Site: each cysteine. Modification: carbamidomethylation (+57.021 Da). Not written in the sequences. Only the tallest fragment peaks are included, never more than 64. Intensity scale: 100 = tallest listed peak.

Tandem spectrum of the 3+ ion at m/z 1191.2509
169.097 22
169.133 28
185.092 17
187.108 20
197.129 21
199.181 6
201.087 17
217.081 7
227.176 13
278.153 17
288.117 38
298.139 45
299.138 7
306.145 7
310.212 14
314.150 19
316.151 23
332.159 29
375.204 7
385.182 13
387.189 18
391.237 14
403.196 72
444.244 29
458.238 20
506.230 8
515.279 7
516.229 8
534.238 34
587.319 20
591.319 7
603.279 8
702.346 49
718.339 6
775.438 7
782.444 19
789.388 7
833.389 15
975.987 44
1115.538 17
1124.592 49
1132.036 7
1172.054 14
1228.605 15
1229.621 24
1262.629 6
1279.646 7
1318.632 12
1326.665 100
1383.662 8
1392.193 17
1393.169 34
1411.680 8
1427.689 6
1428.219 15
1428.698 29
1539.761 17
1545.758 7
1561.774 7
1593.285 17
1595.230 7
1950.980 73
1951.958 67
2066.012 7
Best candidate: VSEAPSFAMPVLNYDPNSLGAMAYRDLAAELMK (confident, 99%)
Molecular formula: C158H247N39O49S3 | Precursor mass error: +3.1 ppm | Matched intensity: 69% | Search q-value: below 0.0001 | Protein match: Chromosome partitioning protein ParA (parA, Q5LWF1) | Residues: 228-260 | Organism: Ruegeria pomeroyi | Neutral mass: 3570.731 Da | Order taken from the database: V1-S2, P5-F7, P10-V11, N13-Y14, P16-L19, G20-D26, L27-A28, A29-E30, M32-K33
Explained peaks: {"169.097": "b2-H2O", "169.133": "internal-PV-CO", "185.092": "internal-PS", "187.108": "b2", "197.129": "internal-PV", "201.087": "internal-EA", "217.081": "internal-SE", "278.153": "y2", "288.117": "internal-SEA", "298.139": "b3-H2O", "299.138": "internal-PNS", "306.145": "internal-SFA", "310.212": "internal-PVL", "314.150": "internal-PSF-H2O", "316.151": "b3", "332.159": "internal-PSF", "387.189": "b4", "391.237": "y3", "403.196": "internal-APSF", "515.279": "y9-NH3^2", "534.238": "internal-PSFAM", "587.319": "internal-PVLNY", "591.319": "y5", "702.346": "internal-PVLNYD", "718.339": "b7", "775.438": "y7", "789.388": "b8", "975.987": "y18^2", "1172.054": "y21^2", "1228.605": "y22^2", "1229.621": "b12", "1326.665": "y24^2", "1383.662": "y25-NH3^2", "1392.193": "y25^2", "1427.689": "y26^2", "1539.761": "y14", "1593.285": "y29^2", "1950.980": "y18", "2066.012": "y19"}

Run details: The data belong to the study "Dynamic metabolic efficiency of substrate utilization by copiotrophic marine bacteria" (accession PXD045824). Species listed for the study: Alteromonas macleodii and Ruegeria pomeroyi DSS-3. Digested with trypsin. The mass spectrometer was Orbitrap Fusion.